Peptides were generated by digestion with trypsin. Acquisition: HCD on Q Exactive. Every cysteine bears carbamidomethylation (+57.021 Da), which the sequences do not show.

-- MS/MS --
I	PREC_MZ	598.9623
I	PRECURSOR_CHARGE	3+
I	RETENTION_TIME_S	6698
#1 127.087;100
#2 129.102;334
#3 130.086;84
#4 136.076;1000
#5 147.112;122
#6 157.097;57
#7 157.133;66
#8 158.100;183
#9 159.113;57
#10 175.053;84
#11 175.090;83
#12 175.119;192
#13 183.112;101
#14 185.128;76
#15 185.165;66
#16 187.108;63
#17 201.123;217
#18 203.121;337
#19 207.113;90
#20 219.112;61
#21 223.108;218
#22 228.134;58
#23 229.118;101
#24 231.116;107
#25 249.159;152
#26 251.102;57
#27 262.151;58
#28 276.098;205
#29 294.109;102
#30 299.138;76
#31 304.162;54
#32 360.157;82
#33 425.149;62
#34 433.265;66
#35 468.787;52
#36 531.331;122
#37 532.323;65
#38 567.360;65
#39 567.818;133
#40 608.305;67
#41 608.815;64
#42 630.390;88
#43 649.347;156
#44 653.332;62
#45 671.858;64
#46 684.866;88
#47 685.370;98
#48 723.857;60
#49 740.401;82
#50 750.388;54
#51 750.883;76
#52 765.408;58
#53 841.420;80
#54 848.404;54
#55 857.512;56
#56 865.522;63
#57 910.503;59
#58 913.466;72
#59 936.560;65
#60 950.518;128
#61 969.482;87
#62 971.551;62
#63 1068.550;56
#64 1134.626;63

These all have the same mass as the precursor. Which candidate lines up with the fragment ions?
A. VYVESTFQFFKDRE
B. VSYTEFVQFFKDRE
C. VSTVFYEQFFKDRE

Answer: B, VSYTEFVQFFKDRE.

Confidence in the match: secure
Marked peaks: 136.08 imm(Y), 159.11 a2+, 187.11 b2+, 304.16 y2+, 608.31 y9++, 841.42 y6+, 848.40 y13++, 969.48 y7+, 1068.55 y8+